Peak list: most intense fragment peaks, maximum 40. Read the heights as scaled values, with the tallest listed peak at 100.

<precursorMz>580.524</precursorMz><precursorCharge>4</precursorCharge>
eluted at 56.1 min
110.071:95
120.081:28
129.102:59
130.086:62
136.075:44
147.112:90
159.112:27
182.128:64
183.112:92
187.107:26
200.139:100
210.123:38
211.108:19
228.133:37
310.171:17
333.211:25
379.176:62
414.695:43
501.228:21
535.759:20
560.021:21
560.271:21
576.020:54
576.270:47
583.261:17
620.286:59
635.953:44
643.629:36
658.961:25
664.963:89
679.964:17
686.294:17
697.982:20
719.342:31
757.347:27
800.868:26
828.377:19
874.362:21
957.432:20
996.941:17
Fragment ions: 147.11 is y1 +K, 333.21 is y3 +SV, 620.29 is y6 +GDD, 757.35 is y7 +H, 379.18 is y7(2+), 828.38 is y8 +A, 414.70 is y8(2+), 957.43 is y9 +E, 535.76 is y10(2+) +I, 800.87 is y14(2+), 583.26 is y15(3+) +M(ox), 635.95 is y17(3+) +GT, 996.94 is y18(2+) +S, 664.96 is y18(3+), 697.98 is y19(3+) +V, 228.13 is b2 +QV, 719.34 is b7, 129.10 is y1-H2O, 130.09 is y1-NH3, 210.12 is b2-H2O, 211.11 is b2-NH3, 310.17 is b3-NH3, 501.23 is b9-H2O(2+), 200.14 is a2, 576.02 is p-H2O(4+), 576.27 is p-NH3(4+), 159.11 is internal-VS-CO, 187.11 is internal-VS, 110.07 is Imm-H, 136.08 is Imm-Y
Candidate: QVVSGTM(ox)YHMVIEAHGDDSVK [0.85]; QVVSGTMYHM(ox)VIEAHGDDSVK [0.15]
Too few site-determining ions to place the modification firmly.
Molecular formula: C98H155N27O34S2; Intensity explained: 79%; Bonds covered: 12 of 20; Precursor neutral mass: 2318.067 Da

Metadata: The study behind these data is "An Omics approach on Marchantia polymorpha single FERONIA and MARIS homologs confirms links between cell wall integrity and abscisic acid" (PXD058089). Sample from Marchantia polymorpha. Digestion of the proteins employed trypsin. Mass spectrometer Q Exactive Plus, fragmentation HCD.